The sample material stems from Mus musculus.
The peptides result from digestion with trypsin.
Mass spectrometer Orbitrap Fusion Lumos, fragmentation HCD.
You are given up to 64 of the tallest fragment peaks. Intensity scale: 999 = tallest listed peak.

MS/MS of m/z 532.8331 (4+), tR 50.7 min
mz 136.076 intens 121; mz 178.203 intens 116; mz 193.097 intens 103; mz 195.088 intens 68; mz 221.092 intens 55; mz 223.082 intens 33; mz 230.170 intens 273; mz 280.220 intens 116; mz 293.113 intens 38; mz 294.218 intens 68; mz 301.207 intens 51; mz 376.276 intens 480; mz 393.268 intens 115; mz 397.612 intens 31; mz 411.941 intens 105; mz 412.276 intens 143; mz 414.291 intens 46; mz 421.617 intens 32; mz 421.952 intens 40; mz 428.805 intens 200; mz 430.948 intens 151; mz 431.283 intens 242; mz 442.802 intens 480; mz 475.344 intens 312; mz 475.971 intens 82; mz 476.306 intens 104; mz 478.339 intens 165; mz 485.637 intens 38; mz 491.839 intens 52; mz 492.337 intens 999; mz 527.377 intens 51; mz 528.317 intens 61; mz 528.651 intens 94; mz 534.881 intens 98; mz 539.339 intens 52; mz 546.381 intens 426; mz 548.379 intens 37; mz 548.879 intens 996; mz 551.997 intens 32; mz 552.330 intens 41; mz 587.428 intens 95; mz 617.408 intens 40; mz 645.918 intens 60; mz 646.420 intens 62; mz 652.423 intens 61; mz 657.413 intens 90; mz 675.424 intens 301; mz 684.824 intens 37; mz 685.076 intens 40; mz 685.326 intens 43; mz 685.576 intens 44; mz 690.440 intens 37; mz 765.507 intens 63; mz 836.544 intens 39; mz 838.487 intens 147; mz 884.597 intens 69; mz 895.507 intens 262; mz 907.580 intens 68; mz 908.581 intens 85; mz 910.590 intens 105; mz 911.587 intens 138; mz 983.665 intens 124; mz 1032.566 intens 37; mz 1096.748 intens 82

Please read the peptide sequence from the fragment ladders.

The precursor's neutral mass is 2127.303 Da, given m/z 532.8331 and charge 4+.

Beginning at water plus a proton (19.018), read the y ions from the C-terminus:
y1 376.276: +357.258 = K(+229.16)
y2 475.344: +99.068 = V
y3 546.381: +71.037 = A
y4 675.424: +129.043 = E
y5 838.487: +163.063 = Y
y6 895.507: +57.020 = G
y7 1032.566: +137.059 = H
Interval from the last y ion to the full peptide (MH+): 1095.74 = an unread stretch

The b-ion series, read from the N-terminus, with a start of 1.007 (one proton):
b1 587.428: +586.421 = K(+229.16) with the terminal +229.16
b(n) 884.597: +297.169 = an unread stretch
b(n) 983.665: +99.068 = V
b(n) 1096.748: +113.083 = L/I

That gives [+229.1629]-K[+229.1629][gap 297.169]VLHGYEAVK[+229.1629]; these steps do not settle the rest. I and L are not distinguished.

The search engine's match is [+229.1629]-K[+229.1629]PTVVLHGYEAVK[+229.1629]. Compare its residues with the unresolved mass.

The gap of 297.169 is PTV, calculated 297.169.
The whole peptide comes to 2127.302 Da, against 2127.303 measured.

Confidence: high
Peak labels: 136.076 Imm-Y, 193.097 int. GY-CO, 195.088 int. HG, 221.092 int. GY, 230.170 tag ion, 293.113 int. YE, 294.218 b1++, 376.276 y1, 393.268 b3++, 411.941 b7+++, 412.276 b7+++ 13C, 430.948 b8+++, 442.802 b4++, 475.344 y2, 492.337 b5++, 528.317 b10+++, 528.651 b10+++ 13C, 546.381 y3, 548.879 b6++, 551.997 b11+++, 552.330 b11+++ 13C, 587.428 b1, 617.408 b7++, 645.918 b8++, 646.420 b8++ 13C, 657.413 y4-H2O, 675.424 y4, 838.487 y5, 884.597 b4, 895.507 y6, 983.665 b5, 1032.566 y7, 1096.748 b6